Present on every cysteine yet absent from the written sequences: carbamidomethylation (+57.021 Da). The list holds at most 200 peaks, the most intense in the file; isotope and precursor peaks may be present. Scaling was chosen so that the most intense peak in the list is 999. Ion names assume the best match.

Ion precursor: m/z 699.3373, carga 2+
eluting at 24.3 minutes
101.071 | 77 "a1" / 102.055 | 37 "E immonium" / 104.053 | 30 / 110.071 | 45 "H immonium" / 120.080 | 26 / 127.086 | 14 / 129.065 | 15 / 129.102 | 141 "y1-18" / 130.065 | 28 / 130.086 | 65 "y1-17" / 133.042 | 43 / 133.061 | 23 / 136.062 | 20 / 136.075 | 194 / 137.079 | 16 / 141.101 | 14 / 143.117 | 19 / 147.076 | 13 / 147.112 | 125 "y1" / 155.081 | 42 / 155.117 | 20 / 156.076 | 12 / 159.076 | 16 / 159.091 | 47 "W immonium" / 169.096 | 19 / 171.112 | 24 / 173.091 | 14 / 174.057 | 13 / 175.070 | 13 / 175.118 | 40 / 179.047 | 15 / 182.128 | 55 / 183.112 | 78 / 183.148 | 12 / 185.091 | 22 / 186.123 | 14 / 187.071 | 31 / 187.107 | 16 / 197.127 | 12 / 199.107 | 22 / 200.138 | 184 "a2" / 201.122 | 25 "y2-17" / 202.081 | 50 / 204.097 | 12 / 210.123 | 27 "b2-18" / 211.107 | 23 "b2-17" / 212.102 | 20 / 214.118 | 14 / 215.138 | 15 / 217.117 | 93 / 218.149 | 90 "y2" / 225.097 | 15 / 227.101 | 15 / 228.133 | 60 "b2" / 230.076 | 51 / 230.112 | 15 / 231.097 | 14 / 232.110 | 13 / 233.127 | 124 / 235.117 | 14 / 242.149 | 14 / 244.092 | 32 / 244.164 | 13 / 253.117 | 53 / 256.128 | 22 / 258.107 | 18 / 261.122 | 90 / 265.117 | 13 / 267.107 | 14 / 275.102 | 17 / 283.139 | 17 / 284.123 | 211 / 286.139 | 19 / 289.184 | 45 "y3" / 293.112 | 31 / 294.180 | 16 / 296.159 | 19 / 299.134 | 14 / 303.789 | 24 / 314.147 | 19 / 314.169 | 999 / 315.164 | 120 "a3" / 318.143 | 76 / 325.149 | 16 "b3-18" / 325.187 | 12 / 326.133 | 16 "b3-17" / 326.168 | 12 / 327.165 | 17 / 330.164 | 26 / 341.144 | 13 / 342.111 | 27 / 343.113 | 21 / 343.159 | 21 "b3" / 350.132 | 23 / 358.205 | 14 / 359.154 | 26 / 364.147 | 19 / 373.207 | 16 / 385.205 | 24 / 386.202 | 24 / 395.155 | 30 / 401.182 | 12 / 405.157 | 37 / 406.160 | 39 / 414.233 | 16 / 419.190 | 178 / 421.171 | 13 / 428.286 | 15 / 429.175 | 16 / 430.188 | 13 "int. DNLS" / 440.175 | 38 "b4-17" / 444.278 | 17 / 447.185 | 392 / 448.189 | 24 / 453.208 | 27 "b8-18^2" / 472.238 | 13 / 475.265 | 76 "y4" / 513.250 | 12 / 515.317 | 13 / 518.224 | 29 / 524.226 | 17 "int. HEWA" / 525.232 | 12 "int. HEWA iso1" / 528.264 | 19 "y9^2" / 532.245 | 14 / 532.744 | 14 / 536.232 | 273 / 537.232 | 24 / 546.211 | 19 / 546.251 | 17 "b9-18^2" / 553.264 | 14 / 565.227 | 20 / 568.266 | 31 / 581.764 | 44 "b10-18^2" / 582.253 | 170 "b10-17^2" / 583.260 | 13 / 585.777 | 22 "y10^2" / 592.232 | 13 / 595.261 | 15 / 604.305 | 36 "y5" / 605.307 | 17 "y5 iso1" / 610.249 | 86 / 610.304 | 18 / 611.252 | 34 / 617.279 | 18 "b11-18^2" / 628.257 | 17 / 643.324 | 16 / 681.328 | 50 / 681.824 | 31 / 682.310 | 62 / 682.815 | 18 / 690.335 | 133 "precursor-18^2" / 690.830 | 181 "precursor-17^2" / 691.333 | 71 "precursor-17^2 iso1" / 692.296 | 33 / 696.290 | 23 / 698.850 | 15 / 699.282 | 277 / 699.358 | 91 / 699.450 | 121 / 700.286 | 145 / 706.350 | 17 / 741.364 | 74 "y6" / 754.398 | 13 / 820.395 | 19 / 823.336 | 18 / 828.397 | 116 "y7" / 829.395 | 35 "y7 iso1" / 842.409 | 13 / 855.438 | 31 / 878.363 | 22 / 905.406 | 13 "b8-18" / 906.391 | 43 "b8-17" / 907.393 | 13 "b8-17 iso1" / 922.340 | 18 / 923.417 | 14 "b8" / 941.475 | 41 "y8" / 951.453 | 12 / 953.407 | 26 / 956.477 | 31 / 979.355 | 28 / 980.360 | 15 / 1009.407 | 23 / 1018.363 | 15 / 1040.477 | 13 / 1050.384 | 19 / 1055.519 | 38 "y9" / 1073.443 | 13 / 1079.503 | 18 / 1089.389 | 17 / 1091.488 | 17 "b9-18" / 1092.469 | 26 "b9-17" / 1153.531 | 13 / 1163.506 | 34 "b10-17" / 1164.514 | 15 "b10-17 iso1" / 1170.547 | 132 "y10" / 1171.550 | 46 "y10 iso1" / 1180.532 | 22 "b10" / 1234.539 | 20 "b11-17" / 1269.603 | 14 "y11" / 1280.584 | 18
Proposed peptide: QVDNLSHEWAAK - very likely
Modified residues: none | Elemental formula: C61H92N18O20 | Share of listed intensity explained: 31% | Backbone bonds with an ion: 11 of 11 | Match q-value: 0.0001 | Measured neutral mass: 1396.660 Da | Residues whose order the peaks leave open: none

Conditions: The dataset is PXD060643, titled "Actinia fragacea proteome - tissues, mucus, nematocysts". In terms of species, the sample is from Actinia fragacea. SDT lysis with sonication (tissues homogenised), FASP with trypsin digestion, C18 desalting; nano-LC-MS/MS on PepMap C18 column, Q Exactive HF, positive mode, data-dependent top-15 acquisition. Recorded for this sample: extract: SDT buffer protein extract, trypsin digest. The digesting enzyme was trypsin. The peptide ions were fragmented by HCD; the mass spectrometer was Q Exactive HF.